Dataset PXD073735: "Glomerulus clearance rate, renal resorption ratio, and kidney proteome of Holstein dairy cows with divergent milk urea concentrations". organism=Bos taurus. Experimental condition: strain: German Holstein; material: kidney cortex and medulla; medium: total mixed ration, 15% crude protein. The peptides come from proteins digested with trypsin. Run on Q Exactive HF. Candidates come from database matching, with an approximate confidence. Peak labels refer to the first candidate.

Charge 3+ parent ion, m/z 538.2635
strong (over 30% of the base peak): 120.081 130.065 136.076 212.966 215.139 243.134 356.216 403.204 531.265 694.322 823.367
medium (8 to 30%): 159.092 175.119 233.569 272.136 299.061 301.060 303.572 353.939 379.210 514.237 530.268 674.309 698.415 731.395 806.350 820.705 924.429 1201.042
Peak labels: 175.12 [y1+], 403.20 [y3+], 531.27 [y4+], 694.32 [y5+], 823.37 [y6+], 924.43 [y7+], 243.13 [b2+], 356.22 [b3+], 272.14 [y2-NH3+], 514.24 [y4-NH3+], 806.35 [y6-NH3+], 215.14 [a2+], 120.08 [imm F], 136.08 [imm Y], 159.09 [imm W]
Likeliest peptide: IELFWTEYQNNR
Confidence in the match: 99%
Next best: nothing close
Formula: C74H105N19O22
Theoretical neutral mass: 1611.7682 Da
Intensity explained: 66%
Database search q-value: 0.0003
Protein match: COMM domain-containing protein 3 (COMMD3, Q3SZ76)
Residues whose order the peaks leave open: I1-E2, F4-W5